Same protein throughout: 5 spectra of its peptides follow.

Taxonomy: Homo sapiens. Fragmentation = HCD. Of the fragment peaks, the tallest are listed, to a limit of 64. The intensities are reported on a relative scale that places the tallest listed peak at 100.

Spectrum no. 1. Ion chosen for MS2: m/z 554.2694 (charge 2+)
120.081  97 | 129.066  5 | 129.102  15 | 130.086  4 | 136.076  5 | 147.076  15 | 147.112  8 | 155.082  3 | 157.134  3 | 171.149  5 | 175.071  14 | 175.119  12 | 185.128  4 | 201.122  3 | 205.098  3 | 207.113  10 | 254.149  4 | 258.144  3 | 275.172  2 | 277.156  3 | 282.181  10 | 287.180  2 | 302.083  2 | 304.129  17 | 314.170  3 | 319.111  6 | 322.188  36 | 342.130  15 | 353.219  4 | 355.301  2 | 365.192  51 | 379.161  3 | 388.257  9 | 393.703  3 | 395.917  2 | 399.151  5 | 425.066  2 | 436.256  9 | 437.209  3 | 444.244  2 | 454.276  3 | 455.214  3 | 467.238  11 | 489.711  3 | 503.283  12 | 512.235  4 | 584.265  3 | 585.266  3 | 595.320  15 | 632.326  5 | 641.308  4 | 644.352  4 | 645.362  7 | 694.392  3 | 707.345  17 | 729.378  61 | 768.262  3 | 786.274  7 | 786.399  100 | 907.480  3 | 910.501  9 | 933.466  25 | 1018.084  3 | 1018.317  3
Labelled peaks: 120.081 F immonium | 129.102 y1-H2O | 130.086 y1-NH3 | 147.076 a2 | 147.112 y1 | 155.082 int(GP) | 175.071 b2 | 205.098 int(FG) | 258.144 y2-NH3 | 275.172 y2 | 304.129 b3-H2O | 342.130 int(PED) | 365.192 y6++ | 379.161 b4 | 388.257 y3 | 393.703 y7++ | 399.151 int(GPED) | 455.214 int(PEDL) | 467.238 y8++ | 503.283 y4 | 632.326 y5 | 729.378 y6 | 786.399 y7 | 933.466 y8
Suggested sequence: SSFGPEDLQK
Est. probability: 0.99

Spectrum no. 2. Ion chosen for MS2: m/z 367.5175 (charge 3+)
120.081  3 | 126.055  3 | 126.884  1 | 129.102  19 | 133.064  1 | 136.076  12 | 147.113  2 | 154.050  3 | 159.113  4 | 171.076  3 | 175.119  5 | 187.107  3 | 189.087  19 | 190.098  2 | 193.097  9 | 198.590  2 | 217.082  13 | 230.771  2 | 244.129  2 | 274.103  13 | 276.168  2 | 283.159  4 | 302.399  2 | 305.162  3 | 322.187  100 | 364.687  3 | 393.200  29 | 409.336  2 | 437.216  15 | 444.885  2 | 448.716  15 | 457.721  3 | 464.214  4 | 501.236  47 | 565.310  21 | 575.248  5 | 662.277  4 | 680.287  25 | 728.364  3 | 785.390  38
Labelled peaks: 120.081 F immonium | 136.076 Y immonium | 159.113 a2 | 175.119 y1 | 187.107 b2 | 189.087 int(SE-CO) | 217.082 int(SE) | 244.129 int(KD) | 274.103 int(SEG) | 283.159 y4++ | 305.162 y2-NH3 | 322.187 y2 | 364.687 y5++ | 393.200 y6++ | 437.216 y3 | 448.716 y7-H2O++ | 457.721 y7++ | 464.214 int(GYKD) | 501.236 y8++ | 565.310 y4 | 728.364 y5 | 785.390 y6
Suggested sequence: VSEGYKDFR
Est. probability: 0.99

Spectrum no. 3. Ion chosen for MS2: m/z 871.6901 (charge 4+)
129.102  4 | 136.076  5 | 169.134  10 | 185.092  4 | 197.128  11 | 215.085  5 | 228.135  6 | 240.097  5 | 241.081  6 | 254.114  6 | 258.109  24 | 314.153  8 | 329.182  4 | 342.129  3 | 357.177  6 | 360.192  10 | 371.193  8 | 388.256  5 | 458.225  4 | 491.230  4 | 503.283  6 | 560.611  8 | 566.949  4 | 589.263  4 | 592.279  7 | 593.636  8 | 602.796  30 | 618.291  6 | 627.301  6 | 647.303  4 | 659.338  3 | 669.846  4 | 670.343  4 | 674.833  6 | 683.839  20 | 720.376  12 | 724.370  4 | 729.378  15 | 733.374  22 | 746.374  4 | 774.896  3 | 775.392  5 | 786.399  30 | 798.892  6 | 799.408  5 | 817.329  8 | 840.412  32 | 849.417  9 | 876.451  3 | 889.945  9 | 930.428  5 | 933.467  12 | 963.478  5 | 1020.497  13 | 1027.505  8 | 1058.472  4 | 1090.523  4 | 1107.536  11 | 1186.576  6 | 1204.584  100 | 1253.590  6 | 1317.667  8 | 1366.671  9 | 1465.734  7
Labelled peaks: 129.102 y1-H2O | 136.076 Y immonium | 169.134 a2 | 185.092 int(PS) | 197.128 b2 | 228.135 int(VQ) | 240.097 int(QE-H2O) | 258.109 int(QE) | 329.182 int(TVQ) | 342.129 int(PED) | 357.177 int(VQE) | 360.192 b3 | 371.193 int(QEL) | 388.256 y3 | 458.225 int(TVQE) | 491.230 b4 | 503.283 y4 | 592.279 b5 | 602.796 y11++ | 618.291 b11-H2O++ | 627.301 b11++ | 647.303 int(PDGTYI) | 659.338 y12++ | 674.833 b12-H2O++ | 683.839 b12++ | 720.376 b6 | 724.370 b13-H2O++ | 729.378 y6 | 733.374 b13++ | 786.399 y7 | 798.892 b14++ | 840.412 b15-H2O++ | 849.417 b15++ | 889.945 b16-H2O++ | 933.467 y8 | 1020.497 y9 | 1027.505 b18++ | 1090.523 b10 | 1107.536 y10 | 1186.576 y11-H2O | 1204.584 y11 | 1253.590 b11 | 1317.667 y12 | 1366.671 b12 | 1465.734 b13
Suggested sequence: PVYMTKPDGTYIVMTVQELLPSSFGPEDLQK
Est. probability: 0.99

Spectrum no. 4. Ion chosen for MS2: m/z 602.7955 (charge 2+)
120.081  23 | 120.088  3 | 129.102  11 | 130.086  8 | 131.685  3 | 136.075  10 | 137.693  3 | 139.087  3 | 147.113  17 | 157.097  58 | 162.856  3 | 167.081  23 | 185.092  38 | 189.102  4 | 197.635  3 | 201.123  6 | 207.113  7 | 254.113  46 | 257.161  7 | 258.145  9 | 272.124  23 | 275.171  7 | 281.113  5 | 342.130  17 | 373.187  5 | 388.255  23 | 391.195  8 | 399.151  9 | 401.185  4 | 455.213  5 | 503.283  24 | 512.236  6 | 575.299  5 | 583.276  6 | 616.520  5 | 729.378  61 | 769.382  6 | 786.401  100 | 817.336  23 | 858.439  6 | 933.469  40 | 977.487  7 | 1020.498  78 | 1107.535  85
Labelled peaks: 120.081 F immonium | 129.102 y1-H2O | 130.086 y1-NH3 | 147.113 y1 | 157.097 a2 | 167.081 b2-H2O | 185.092 b2 | 254.113 b3-H2O | 257.161 y2-H2O | 258.145 y2-NH3 | 272.124 b3 | 275.171 y2 | 342.130 int(PED) | 388.255 y3 | 399.151 int(GPED) | 401.185 b4-H2O | 455.213 int(PEDL) | 503.283 y4 | 583.276 int(PEDLQ) | 729.378 y6 | 786.401 y7 | 817.336 b8 | 933.469 y8 | 1020.498 y9 | 1107.535 y10
Suggested sequence: PSSFGPEDLQK
Est. probability: 0.99

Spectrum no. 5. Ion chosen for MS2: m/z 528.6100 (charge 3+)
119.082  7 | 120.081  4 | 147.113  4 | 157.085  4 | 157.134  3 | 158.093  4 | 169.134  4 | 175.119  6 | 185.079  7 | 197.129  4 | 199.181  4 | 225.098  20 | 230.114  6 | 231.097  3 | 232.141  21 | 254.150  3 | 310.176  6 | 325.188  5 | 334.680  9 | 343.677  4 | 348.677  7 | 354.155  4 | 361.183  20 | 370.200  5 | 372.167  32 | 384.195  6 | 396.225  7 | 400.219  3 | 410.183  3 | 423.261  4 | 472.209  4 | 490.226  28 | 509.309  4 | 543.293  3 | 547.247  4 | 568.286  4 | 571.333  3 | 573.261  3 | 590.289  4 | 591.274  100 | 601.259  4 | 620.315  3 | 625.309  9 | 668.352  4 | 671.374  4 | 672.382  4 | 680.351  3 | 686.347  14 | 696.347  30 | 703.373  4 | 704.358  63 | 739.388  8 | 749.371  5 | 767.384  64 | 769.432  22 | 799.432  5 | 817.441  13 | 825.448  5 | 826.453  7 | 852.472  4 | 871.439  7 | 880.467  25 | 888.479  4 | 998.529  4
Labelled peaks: 120.081 F immonium | 158.093 y1-NH3 | 169.134 int(PV-CO) | 175.119 y1 | 197.129 int(PV) | 225.098 b2 | 231.097 int(TQ[Deamidated]) | 232.141 y2 | 254.150 int(PVG) | 325.188 int(PVGA) | 343.677 y6-H2O++ | 348.677 b7++ | 354.155 b3-H2O | 361.183 y3 | 372.167 b3 | 384.195 b8++ | 396.225 int(PVGAA) | 400.219 y7-H2O++ | 490.226 y4 | 509.309 int(PVGAAL) | 568.286 b5 | 573.261 y5-H2O | 591.274 y5 | 625.309 b6 | 668.352 a7 | 686.347 y6-H2O | 696.347 b7 | 704.358 y6 | 739.388 a8 | 749.371 b8-H2O | 767.384 b8 | 799.432 y7-H2O | 817.441 y7 | 852.472 a9 | 880.467 b9 | 888.479 y8 | 998.529 y10-H2O
Suggested sequence: SHFPVGAALLTQ[Deamidated]EGR
Est. probability: 0.99

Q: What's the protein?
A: Cytidine deaminase (CDA, P32320).

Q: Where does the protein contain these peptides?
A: SHFPVGAALLTQEGR (34-48), VSEGYKDFR (75-83), PVYMTKPDGTYIVMTVQELLPSSFGPEDLQK (114-144), PSSFGPEDLQK (134-144), SSFGPEDLQK (135-144).

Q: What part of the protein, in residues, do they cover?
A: The peptides cover 55 of the 146 residues, i.e. 38%.